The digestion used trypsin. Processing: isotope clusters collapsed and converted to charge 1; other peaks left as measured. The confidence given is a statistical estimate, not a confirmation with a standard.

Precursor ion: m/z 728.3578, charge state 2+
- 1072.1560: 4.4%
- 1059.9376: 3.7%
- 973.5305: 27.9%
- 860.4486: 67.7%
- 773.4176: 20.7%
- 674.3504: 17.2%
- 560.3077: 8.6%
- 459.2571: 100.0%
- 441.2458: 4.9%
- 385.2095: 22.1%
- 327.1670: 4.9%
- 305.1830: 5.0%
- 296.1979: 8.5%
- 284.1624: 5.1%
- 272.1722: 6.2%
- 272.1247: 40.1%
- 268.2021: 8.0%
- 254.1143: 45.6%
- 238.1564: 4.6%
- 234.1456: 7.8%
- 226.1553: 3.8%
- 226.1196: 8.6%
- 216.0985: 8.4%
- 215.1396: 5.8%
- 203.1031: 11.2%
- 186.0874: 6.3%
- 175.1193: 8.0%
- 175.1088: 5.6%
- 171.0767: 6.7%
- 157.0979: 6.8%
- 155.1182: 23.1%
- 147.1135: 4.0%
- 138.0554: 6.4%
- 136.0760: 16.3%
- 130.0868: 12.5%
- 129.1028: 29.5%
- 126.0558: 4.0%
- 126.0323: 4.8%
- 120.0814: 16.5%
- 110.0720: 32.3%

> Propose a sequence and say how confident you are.
TTS(+79.97)ILSVNTPGASK
Assignment confidence: 95%
Not ruled out: n/a

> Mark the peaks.
147.11 -> y1, 234.15 -> y2, 305.18 -> y3, 459.26 -> y5, 560.31 -> y6, 674.35 -> y7, 773.42 -> y8, 860.45 -> y9, 973.53 -> y10, 203.10 -> b2, 129.10 -> y1-H2O, 130.09 -> y1-NH3, 441.25 -> y5-H2O, 272.12 -> b3-H3PO4, 385.21 -> b4-H3PO4, 175.11 -> a2, 216.10 -> int NT, 226.12 -> int PGA, 327.17 -> int TPGA

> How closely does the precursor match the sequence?
Against the calculated m/z of 728.3582, the error is -0.5 ppm.

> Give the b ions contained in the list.
b2.